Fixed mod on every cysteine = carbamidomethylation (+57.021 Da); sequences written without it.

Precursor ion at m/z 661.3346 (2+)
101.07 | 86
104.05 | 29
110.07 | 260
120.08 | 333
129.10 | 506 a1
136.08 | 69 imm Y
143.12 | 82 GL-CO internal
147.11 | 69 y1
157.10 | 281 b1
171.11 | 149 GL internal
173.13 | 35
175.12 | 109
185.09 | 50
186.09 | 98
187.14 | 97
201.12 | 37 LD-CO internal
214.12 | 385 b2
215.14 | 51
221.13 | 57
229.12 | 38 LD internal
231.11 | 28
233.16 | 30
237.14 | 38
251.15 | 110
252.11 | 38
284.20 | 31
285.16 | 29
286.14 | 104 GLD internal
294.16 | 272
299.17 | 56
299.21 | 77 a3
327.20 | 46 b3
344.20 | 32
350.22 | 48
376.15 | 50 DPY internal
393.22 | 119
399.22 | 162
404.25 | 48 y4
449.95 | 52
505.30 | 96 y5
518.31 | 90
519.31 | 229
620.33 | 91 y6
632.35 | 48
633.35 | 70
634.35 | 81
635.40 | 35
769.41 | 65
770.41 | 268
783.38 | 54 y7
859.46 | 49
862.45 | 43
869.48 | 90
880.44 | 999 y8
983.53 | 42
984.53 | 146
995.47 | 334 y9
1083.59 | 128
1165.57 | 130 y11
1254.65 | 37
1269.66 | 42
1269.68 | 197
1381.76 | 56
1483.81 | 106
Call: [Carbamyl]-LGLDPYDTTGVK - good, 85% or another sequence or form - speculative, 15%
Modified residues: carbamylation on the N-terminus
Explained intensity: 47%
Backbone bonds with an ion: 9 of 11
Source protein: Uncharacterized protein (NEMVEDRAFT_v1g208016, A7S7J3)
Position in protein: 645-656
Taxon: Nematostella vectensis
Neutral mass: 1320.655 Da

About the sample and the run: In terms of species, the sample is from Nematostella vectensis. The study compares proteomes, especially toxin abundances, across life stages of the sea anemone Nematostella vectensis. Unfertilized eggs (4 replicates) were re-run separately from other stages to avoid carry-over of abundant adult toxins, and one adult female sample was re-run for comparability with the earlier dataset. Protease used: trypsin. For these measurements the instrument was Q Exactive. The software merged each recognised isotope cluster into one peak at charge 1.